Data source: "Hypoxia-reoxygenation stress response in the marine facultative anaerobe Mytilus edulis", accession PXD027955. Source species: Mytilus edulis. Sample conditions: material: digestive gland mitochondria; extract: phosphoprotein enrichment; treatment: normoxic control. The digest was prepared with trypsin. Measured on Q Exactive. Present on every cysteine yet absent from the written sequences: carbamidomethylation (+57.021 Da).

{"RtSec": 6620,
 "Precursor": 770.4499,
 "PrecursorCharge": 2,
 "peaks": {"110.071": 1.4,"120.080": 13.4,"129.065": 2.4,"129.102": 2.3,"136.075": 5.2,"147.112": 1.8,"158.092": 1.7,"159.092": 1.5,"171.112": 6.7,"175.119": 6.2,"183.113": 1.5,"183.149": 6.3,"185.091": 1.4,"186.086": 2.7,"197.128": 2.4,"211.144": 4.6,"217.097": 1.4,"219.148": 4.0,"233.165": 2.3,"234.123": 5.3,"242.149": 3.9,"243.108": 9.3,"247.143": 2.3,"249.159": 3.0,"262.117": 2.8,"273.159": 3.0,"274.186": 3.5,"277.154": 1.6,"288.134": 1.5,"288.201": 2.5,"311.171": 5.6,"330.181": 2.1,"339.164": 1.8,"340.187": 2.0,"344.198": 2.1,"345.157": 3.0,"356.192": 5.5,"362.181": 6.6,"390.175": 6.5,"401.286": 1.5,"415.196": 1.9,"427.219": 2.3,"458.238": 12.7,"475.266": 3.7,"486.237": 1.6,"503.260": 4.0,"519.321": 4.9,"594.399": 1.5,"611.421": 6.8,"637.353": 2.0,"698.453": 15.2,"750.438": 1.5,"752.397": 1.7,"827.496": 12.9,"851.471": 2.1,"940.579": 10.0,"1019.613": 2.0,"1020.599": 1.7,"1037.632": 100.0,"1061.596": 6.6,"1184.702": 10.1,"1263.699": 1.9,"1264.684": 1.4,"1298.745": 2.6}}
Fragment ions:
175.119,y1 +R
288.201,y2 +I
401.286,y3 +I
611.421,y5 +PI
698.453,y6 +S
827.496,y7 +E
940.579,y8 +I
1037.632,y9 +P
519.321,y9++
1184.702,y10 +F
1298.745,y11 +N
171.112,b2 +IG
242.149,b3 +A
356.192,b4 +N
503.260,b5 +F
158.092,y1-NH3
594.399,y5-NH3
1019.613,y9-H2O
1020.599,y9-NH3
339.164,b4-NH3
486.237,b5-NH3
475.266,a5
129.065,internal GA
183.149,internal PI-CO
185.091,internal SP
186.086,internal AN
211.144,internal PI
234.123,internal NF-CO
243.108,internal GAN
262.117,internal NF
340.187,internal PIE
390.175,internal GANF
427.219,internal PIES
637.353,internal PIESPI
120.080,Imm-F
Putative peptide: IGANFPIESPIIIR
Match probability: 0.99
Modifications: none
Molecular formula: C72H118N18O19
Calculated mass: 1538.8821 Da
Precursor mass error: +2.1 ppm
Intensity explained: 75%
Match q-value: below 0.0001
Stretches of unproven order: I1-G2, P10-I11